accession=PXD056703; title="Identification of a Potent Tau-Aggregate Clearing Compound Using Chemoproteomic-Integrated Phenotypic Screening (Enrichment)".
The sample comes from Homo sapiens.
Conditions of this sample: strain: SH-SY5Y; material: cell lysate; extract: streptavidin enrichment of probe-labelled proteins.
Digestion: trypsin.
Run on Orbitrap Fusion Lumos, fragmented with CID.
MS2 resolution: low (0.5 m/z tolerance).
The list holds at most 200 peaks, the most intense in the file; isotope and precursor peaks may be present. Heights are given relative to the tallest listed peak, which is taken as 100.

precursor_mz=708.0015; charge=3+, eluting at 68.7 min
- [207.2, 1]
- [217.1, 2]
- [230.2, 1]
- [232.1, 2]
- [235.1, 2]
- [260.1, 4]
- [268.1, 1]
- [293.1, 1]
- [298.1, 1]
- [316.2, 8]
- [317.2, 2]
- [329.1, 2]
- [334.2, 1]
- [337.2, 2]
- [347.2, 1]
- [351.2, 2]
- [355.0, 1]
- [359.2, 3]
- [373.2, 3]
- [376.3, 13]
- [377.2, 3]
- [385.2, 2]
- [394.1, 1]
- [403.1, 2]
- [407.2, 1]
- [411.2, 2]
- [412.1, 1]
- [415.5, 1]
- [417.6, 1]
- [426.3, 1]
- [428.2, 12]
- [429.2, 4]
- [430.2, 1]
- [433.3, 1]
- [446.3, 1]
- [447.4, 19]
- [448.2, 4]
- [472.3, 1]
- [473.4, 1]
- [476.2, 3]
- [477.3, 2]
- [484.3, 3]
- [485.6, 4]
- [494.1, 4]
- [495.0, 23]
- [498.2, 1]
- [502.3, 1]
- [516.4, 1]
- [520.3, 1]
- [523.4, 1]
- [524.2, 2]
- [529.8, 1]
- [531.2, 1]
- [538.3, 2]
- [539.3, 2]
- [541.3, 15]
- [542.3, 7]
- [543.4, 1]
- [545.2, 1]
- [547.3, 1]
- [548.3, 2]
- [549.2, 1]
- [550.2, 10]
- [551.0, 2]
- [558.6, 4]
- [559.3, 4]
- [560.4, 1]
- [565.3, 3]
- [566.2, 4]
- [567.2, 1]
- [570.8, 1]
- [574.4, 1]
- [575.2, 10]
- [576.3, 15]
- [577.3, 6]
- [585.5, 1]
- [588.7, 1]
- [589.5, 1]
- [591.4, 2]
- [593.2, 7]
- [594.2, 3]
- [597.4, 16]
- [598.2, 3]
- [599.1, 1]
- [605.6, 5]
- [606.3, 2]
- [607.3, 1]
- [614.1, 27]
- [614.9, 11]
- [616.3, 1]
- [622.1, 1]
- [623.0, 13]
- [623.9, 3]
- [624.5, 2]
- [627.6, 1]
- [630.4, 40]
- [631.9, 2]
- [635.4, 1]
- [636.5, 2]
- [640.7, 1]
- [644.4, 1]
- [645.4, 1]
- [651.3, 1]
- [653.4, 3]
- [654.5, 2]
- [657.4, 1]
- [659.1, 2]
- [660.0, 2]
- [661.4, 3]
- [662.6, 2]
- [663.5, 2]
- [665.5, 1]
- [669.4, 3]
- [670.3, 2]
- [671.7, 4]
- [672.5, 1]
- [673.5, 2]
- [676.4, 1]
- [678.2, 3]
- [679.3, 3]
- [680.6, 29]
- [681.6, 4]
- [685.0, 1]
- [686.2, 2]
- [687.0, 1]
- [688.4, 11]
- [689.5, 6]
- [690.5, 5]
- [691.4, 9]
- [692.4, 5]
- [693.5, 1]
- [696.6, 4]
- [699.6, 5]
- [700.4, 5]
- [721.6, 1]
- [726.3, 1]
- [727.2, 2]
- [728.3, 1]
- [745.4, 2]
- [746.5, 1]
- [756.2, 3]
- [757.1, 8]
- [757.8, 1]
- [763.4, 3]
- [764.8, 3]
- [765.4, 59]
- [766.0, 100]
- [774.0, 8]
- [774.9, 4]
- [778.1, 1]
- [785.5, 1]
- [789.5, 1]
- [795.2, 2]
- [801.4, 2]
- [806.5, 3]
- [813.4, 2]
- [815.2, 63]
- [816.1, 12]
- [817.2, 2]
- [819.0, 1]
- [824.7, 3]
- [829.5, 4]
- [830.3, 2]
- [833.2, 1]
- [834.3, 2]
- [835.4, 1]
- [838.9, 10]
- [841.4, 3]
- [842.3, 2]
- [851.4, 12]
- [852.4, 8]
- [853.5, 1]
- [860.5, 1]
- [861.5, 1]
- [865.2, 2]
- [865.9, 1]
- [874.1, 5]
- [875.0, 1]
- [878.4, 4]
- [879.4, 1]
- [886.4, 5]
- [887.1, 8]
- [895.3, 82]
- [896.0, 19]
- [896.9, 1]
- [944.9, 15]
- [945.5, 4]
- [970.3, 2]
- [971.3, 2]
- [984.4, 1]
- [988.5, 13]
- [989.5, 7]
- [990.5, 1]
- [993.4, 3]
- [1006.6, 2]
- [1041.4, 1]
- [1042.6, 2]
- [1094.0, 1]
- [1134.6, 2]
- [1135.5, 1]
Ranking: {"FSVC[Carbamidomethyl]VLGDQQHC[Carbamidomethyl]DEAK[TMT6plex]": 0.99}
Molecular formula: C86[13C]4H141N24[15N]O30S2; Mass error: +0.2 ppm; Explained intensity: 49%; Cleavages seen: 13 of 15; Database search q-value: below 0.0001; Taxon: Homo sapiens; Measured neutral mass: 2120.983 Da; Stretches of unproven order: F1-S2, L6-G7
Peak assignments:
* 376.3 = y1
* 447.4 = y2
* 576.3 = y3
* 691.4 = y4
* 851.4 = y5
* 988.5 = y6
* 623.0 = y8^2
* 680.6 = y9^2
* 765.4 = y11^2
* 815.2 = y12^2
* 895.3 = y13^2
* 597.4 = y13^3
* 944.9 = y14^2
* 630.4 = y14^3
* 494.1 = b4
* 593.2 = b5
* 763.4 = b7
* 878.4 = b8
* 1006.6 = b9
* 774.0 = b13^2
* 359.2 = y1-NH3
* 316.2 = b3-H2O
* 476.2 = b4-H2O
* 575.2 = b5-H2O
* 688.4 = b6-H2O
* 745.4 = b7-H2O
* 495.0 = y6^2 or b9-H2O^2
* 377.2 = y1 iso1
* 448.2 = y2 iso1
* 577.3 = y3 iso1
* 594.2 = b5 iso1
* 689.5 = b6-H2O iso1
* 692.4 = y4 iso1
* 746.5 = b7-H2O iso1
* 852.4 = y5 iso1
* 879.4 = b8 iso1